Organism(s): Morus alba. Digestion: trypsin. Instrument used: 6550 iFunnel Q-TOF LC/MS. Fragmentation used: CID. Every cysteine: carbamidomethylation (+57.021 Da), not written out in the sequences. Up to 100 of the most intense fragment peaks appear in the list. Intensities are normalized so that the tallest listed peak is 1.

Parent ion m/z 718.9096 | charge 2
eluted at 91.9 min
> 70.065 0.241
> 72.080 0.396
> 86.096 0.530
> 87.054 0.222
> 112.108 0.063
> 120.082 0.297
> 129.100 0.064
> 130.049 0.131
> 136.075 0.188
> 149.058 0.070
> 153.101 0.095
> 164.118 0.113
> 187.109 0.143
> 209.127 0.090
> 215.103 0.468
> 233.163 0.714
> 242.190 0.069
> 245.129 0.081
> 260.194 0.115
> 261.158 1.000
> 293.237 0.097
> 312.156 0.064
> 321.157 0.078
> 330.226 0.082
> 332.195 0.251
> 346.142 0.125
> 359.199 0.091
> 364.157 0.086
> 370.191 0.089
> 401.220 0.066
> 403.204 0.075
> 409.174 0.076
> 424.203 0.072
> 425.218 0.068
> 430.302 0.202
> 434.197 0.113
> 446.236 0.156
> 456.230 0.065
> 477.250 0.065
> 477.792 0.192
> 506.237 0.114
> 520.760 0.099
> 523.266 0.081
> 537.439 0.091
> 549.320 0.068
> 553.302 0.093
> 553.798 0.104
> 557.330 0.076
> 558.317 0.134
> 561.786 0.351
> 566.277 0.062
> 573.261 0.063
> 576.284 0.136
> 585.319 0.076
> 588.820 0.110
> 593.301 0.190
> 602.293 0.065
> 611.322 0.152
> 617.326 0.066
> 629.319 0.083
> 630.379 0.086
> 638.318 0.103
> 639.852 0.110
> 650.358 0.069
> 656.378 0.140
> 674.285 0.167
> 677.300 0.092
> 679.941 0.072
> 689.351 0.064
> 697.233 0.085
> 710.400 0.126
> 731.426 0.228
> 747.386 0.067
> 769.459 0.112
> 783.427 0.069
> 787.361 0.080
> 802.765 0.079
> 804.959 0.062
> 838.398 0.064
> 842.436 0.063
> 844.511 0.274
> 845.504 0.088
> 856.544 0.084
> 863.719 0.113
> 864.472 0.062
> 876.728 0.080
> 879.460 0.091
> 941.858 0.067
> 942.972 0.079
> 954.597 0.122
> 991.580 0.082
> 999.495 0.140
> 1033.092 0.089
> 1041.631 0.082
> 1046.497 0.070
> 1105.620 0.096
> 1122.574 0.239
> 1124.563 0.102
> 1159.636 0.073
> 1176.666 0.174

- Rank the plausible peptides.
  FLANFLTEAGIIK
Certainty: very high

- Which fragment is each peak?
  {"260.194": "y2+", "430.302": "y4+", "630.379": "y6+", "731.426": "y7+", "844.511": "y8+", "991.580": "y9+", "1105.620": "y10+", "1176.666": "y11+", "261.158": "b2+", "332.195": "b3+", "446.236": "b4+", "593.301": "b5+", "129.100": "y1-H2O+", "576.284": "b5-NH3+", "233.163": "a2+", "710.400": "precursor-NH3++", "86.096": "immonium L/I", "87.054": "immonium N", "120.082": "immonium F"}

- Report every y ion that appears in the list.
  y2, y4, y6, y7, y8, y9, y10 and y11.